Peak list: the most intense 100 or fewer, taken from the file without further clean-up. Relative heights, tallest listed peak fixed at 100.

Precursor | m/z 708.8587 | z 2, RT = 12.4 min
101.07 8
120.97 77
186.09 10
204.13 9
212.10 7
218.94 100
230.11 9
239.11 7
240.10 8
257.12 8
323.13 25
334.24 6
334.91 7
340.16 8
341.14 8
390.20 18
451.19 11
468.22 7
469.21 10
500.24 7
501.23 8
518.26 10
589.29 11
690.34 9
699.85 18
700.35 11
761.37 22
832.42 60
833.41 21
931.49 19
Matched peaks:
mz,ion
204.13,y2+
390.20,y4+
518.26,y5+
589.29,y6+
690.34,y7+
761.37,y8+
832.42,y9+
931.49,y10+
186.09,b2+
257.12,b3+
500.24,y5-H2O+
501.23,y5-NH3+
239.11,b3-H2O+
240.10,b3-NH3+
340.16,b4-H2O+
341.14,b4-NH3+
468.22,b5-H2O+
469.21,b5-NH3+
101.07,a1+
699.85,parent-H2O++
212.10,internal TQ-H2O
230.11,internal TQ
700.35,parent-H2O++ M+1
Best match: QGATQVAATAQGEGK, very high, 99%
PTMs: none
Elemental formula: C57H97N19O23
Calculated monoisotopic mass: 1415.7005 Da
Precursor mass error: +1.7 ppm
Matched intensity: 54%
Cleavages seen: 10 of 14
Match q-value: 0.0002

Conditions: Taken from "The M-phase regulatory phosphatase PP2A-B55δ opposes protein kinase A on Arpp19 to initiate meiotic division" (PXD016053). Taxonomy: Xenopus laevis. Digestion: trypsin. Data acquired on Q Exactive Plus.